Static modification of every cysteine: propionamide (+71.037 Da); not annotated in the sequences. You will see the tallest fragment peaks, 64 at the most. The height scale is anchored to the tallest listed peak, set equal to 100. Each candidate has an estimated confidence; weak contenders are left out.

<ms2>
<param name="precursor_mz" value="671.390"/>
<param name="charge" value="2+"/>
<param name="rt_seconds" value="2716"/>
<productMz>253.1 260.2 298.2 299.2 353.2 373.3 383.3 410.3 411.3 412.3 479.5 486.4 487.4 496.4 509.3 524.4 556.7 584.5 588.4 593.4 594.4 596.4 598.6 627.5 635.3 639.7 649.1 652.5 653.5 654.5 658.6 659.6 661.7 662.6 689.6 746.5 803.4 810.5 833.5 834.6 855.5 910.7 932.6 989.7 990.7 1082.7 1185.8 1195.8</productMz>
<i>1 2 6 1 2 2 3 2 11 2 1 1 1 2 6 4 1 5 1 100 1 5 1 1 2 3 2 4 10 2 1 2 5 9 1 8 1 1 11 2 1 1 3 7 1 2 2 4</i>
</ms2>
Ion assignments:
m/z 487.4: y4
m/z 509.3: b6
m/z 584.5: y12-18^2
m/z 593.4: y12^2
m/z 596.4: b7
m/z 653.5: b8
m/z 654.5: b8+i
m/z 662.6: p-18^2
m/z 746.5: y7
m/z 833.5: y8
m/z 834.6: y8+i
m/z 855.5: b10
m/z 932.6: y9
m/z 989.7: y10
m/z 990.7: y10+i
m/z 1082.7: b12
m/z 1195.8: b13
ID: GVPVGVSGTTNLIK
Estimated probability: 99%
Lower-ranked matches: nothing close
Monoisotopic mass: 1340.7664 Da; Share of listed intensity explained: 71%; Cleavages seen: 9 of 13; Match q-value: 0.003; Protein: Pyruvate kinase (pyk, Q180P2); Observed mass: 1340.765 Da; Order not fixed by the main ion series: G1-V2, P3-V4, N11-L12

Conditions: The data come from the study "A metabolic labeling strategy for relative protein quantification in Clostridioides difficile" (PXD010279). The sample analysed here came from Clostridioides difficile 630. Recorded for this sample: strain: 630Δerm; material: cells; extract: cytosolic protein fraction; medium: brain heart infusion (BHI) complex medium; time: late exponential phase; internal standard: 15N-labelled cells grown on 15N-CDCM. Enzyme: trypsin. Instrument: LTQ Orbitrap Velos (fragmentation by CID). Low-resolution MS/MS; allow 0.5 m/z on fragment masses.